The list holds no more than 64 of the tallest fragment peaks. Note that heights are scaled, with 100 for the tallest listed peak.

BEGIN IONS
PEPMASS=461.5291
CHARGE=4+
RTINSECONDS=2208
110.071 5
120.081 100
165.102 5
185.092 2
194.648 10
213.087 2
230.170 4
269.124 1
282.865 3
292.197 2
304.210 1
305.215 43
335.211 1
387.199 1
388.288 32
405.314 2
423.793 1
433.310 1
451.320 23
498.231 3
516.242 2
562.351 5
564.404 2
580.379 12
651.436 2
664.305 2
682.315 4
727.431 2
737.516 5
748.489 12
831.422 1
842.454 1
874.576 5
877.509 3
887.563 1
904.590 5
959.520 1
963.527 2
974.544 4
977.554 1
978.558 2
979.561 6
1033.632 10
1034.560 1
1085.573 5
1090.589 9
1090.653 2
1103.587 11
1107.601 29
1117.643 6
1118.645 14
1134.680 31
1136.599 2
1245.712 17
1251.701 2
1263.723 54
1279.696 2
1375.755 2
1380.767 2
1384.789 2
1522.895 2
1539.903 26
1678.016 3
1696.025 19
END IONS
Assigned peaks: 451.320 y1 +K(tmtpro) | 564.404 y2 +I | 651.436 y3 +S | 748.489 y4 +P | 904.590 y5 +R | 1033.632 y6 +E | 1134.680 y7 +T | 1263.723 y8 +E | 1696.025 y9 +K(tmtpro) | 580.379 b2 +FK(tmtpro) | 1279.696 b8 | 433.310 y1-H2O | 887.563 y5-NH3 | 1117.643 y7-NH3 | 1245.712 y8-H2O | 1678.016 y9-H2O | 1375.755 b9-NH3 | 1251.701 a8 | 185.092 internal PS | 387.199 internal TER | 516.242 internal ETER | 562.351 internal K(tmtpro)E | 120.081 F immonium | 305.215 intact tag
Shortlist:
* FK(tmtpro)ETERPSIK(tmtpro) (prob. 99%)
PTMs: a TMTpro tag on K2 and a TMTpro tag on K10; Formula: C71[13C]14H141N17[15N]4O23; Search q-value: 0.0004; Measured neutral mass: 1842.087 Da; Residues whose order the peaks leave open: none

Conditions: The sample derives from Rattus norvegicus. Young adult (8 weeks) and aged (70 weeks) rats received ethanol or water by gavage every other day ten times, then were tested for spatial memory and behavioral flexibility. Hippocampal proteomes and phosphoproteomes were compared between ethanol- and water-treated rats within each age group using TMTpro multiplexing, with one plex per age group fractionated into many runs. Experimental condition: material: hippocampus; time: young adult (8 weeks old at start); tmt mix: ethanol gavage and water gavage rats; fraction: 4. The digestion used trypsin. Instrument: Q Exactive HF.